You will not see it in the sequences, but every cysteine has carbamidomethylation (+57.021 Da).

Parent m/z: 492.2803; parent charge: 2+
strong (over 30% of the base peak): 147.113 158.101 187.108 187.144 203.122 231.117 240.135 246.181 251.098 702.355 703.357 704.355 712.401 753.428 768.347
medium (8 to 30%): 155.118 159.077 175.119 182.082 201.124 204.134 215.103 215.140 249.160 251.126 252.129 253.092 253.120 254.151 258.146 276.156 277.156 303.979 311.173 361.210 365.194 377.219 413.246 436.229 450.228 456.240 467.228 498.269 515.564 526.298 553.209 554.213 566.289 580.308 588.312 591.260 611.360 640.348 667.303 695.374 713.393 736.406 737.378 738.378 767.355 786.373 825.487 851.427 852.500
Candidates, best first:
1) GTLTIHDVK: 0.99
Theoretical neutral mass: 982.5447 Da
Mass error: +1.3 ppm
Intensity explained: 22%
From protein: Basement membrane-specific heparan sulfate proteoglycan core protein (HSPG2, A0AAA9TDR0)
Taxon: Bos taurus
Observed mass: 982.546 Da
Stretches of unproven order: G1-T2
Explained peaks: [(147.113, "y1"), (246.181, "y2"), (361.210, "y3"), (498.269, "y4"), (611.360, "y5"), (712.401, "y6"), (825.487, "y7"), (413.246, "y7^2+"), (159.077, "b2"), (738.378, "b7"), (695.374, "y6-NH3"), (254.151, "b3-H2O"), (467.228, "internal TIHD")]

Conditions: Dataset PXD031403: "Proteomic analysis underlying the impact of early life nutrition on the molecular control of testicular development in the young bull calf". Species: Bos taurus. Experimental condition: material: testes parenchyma. Proteins were cut into peptides with trypsin. Run on Q Exactive, fragmented with HCD.